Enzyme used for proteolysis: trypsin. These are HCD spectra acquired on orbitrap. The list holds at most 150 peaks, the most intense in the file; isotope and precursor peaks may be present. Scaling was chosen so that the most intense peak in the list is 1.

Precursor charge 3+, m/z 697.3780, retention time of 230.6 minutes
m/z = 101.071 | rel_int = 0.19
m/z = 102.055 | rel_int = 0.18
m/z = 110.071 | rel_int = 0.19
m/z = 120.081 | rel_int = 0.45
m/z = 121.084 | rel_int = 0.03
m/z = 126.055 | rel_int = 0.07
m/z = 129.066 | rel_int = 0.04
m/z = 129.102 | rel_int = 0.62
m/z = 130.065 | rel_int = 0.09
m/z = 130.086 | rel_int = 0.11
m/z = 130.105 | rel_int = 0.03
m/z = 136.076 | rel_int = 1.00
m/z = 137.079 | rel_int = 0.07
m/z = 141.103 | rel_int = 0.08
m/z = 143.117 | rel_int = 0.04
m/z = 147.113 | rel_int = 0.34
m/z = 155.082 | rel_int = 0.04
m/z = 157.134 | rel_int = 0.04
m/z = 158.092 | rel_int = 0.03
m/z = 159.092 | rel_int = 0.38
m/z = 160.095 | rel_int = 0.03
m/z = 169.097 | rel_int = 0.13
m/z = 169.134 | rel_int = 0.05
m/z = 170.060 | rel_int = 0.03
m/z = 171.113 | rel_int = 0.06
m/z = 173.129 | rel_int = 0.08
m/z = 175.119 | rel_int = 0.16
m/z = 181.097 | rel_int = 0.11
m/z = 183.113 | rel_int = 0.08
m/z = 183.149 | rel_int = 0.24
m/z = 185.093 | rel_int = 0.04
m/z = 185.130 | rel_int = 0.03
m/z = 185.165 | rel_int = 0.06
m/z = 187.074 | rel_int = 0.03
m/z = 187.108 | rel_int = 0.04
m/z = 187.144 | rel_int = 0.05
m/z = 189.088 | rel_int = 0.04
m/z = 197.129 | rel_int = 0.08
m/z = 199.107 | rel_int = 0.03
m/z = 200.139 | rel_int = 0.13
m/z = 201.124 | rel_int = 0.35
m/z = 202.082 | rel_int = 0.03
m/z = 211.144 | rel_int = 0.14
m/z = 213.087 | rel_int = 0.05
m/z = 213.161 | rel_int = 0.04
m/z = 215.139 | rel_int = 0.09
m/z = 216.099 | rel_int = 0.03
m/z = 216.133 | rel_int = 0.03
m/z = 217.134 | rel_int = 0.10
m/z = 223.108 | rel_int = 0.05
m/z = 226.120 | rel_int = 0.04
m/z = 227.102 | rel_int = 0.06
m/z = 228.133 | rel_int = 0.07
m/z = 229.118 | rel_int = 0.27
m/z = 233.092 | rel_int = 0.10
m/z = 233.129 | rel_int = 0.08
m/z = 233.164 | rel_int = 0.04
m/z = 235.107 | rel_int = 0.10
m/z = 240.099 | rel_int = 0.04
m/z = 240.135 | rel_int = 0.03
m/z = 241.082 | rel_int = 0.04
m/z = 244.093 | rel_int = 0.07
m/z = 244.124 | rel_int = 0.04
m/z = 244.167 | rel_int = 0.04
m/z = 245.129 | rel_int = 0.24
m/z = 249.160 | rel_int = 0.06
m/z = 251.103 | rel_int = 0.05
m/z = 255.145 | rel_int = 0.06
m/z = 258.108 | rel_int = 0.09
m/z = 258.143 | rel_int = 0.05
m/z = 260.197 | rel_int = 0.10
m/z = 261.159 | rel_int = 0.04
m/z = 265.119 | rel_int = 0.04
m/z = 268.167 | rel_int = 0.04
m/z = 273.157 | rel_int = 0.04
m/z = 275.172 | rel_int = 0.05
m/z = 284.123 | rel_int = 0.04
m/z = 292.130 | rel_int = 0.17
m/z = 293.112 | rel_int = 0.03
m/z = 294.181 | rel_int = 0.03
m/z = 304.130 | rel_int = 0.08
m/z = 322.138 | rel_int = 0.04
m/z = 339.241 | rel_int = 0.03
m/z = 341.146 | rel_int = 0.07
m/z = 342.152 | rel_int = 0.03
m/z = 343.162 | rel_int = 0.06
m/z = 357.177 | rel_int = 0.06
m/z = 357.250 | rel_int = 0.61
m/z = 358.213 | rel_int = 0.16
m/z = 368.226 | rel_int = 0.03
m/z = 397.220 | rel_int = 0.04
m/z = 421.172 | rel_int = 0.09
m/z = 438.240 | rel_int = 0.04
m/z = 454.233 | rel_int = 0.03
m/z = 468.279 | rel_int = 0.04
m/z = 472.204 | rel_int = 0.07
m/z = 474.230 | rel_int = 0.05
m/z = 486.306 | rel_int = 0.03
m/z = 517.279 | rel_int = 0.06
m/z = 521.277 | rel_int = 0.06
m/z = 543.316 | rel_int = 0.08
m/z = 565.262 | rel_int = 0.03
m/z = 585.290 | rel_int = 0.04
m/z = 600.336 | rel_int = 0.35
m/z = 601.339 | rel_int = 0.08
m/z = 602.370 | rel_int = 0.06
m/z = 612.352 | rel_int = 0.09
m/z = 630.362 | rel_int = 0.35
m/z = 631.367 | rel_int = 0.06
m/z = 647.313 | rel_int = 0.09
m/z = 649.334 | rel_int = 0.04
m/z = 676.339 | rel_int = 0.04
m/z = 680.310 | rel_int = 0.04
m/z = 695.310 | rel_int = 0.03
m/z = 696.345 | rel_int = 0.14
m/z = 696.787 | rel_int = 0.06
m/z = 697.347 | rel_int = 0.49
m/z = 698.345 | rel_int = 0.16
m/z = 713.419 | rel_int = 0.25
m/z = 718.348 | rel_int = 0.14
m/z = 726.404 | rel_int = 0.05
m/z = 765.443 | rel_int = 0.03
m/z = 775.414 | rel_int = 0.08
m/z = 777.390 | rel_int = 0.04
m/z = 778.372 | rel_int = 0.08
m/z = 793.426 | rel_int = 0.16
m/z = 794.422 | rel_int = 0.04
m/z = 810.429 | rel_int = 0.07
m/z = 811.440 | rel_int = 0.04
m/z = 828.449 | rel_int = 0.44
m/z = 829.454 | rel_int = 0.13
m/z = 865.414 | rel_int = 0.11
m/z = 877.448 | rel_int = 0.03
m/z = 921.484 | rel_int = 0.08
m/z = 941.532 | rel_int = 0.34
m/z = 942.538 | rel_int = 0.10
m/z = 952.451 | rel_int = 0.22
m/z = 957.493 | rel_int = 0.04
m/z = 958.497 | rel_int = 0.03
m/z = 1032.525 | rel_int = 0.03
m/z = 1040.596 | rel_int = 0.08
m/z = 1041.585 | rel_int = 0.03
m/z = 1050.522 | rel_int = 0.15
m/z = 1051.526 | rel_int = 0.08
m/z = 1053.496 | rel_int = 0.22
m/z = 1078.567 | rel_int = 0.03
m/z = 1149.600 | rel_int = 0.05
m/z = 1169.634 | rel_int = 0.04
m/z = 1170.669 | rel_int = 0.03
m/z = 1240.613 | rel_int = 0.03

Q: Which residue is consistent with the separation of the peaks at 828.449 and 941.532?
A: The spacing of 113.083 matches leucine or isoleucine (L/I), whose residue mass is 113.084.

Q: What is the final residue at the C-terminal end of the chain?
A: Lysine, symbol K.

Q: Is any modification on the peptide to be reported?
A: Nope.

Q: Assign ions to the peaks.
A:
101.071  immonium Q
102.055  immonium E
120.081  immonium F
121.084  immonium F isotope
129.102  y1-H2O
130.086  y1-NH3
130.105  y1-H2O isotope
136.076  immonium Y
137.079  immonium Y isotope
143.117  internal-LG-CO
147.113  y1
171.113  internal-LG
183.149  internal-PI-CO
185.165  internal-VI-CO
199.107  internal-EP-CO
201.124  internal-EV-CO
211.144  internal-PI
213.161  internal-VI
216.133  internal-SK
217.134  internal-PF-CO
227.102  internal-EP
228.133  internal-LGG
229.118  internal-EV
233.164  internal-FI-CO
240.099  internal-QE-H2O
244.093  internal-GGE
245.129  internal-PF
255.145  b3-H2O
258.108  internal-QE
260.197  y2
261.159  internal-FI
273.157  b3
284.123  internal-GEP
292.130  internal-YQ
339.241  y3-H2O
341.146  internal-GGEP
342.152  internal-GGEP isotope
343.162  internal-DLGG
357.177  internal-QEV
357.250  y3
358.213  internal-PFI
397.220  b7 2+
421.172  internal-YQE
468.279  y4-H2O
486.306  internal-KPFI
517.279  b5
521.277  internal-PFIY
543.316  y5
600.336  y6
601.339  y6 isotope
602.370  a6
612.352  b6-H2O
630.362  b6
631.367  b6 isotope
649.334  internal-PFIYQ
713.419  y7
775.414  b7-H2O
778.372  internal-PFIYQE
793.426  b7
794.422  b7 isotope
810.429  y8-H2O
811.440  y8-H2O isotope
828.449  y8
829.454  y8 isotope
921.484  b8
941.532  y9
942.538  y9 isotope
1032.525  b9-H2O
1040.596  y10
1050.522  b9
1051.526  b9 isotope
1149.600  b10
1169.634  y11

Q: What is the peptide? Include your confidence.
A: GSKPFIYQEVIDLGGEPIK
How sure: 0.99

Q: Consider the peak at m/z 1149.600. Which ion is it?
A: m/z 1149.600 is labelled b10, which refers to the first 10 residues (GSKPFIYQEV), charge 1+.